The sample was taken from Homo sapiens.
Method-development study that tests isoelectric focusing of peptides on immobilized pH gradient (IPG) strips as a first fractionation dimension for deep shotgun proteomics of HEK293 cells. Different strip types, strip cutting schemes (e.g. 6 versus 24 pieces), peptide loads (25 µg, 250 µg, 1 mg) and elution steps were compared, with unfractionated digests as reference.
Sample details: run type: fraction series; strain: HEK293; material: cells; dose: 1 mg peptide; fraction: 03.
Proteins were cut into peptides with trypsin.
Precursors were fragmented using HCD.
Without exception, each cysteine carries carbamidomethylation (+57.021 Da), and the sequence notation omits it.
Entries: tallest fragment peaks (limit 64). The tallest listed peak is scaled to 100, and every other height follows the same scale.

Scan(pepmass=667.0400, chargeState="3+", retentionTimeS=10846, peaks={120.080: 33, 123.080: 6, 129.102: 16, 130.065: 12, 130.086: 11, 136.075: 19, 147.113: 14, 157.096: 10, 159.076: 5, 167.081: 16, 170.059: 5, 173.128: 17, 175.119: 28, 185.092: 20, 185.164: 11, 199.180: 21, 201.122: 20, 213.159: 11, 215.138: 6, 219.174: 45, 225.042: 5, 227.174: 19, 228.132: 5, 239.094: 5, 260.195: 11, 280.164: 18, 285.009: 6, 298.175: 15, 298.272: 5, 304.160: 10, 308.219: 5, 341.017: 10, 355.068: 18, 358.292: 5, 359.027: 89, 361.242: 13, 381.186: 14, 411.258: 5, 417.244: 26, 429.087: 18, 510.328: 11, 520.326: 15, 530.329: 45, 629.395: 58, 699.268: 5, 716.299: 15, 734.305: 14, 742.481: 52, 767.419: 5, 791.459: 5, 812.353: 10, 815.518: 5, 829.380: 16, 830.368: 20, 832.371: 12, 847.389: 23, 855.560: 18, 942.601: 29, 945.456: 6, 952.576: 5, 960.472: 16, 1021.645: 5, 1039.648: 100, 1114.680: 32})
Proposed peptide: FGAQNESLLPSILVLLQ(deam)R
Estimated probability: 0.99
Mass error: -8.4 ppm | Share of listed intensity explained: 62% | Bonds covered: 11 of 17 | Protein match: Coatomer subunit gamma-2 (COPG2, Q9UBF2) | Residues: 498-515 | Protein's organism: Homo sapiens | Neutral mass: 1998.098 Da | Residues the ladder does not order: F1-S7
Labelled peaks: 120.080 = immonium F | 157.096 = PS-CO internal | 167.081 = PS-H2O internal | 173.128 = SL-CO internal | 175.119 = y1 | 185.092 = PS internal | 185.164 = LV-CO internal | 199.180 = LL-CO internal | 201.122 = SL internal | 213.159 = LV internal | 227.174 = LL internal | 280.164 = LPS-H2O internal | 298.175 = LPS internal | 304.160 = y2 | 411.258 = SLLP internal | 417.244 = y3 | 510.328 = PSILV internal | 520.326 = y9++ | 530.329 = y4 | 629.395 = y5 | 716.299 = b7-H2O | 734.305 = b7 | 742.481 = y6 | 829.380 = b8-H2O | 830.368 = b8-NH3 | 847.389 = b8 | 855.560 = y7 | 942.601 = y8 | 960.472 = b9 | 1021.645 = y9-H2O | 1039.648 = y9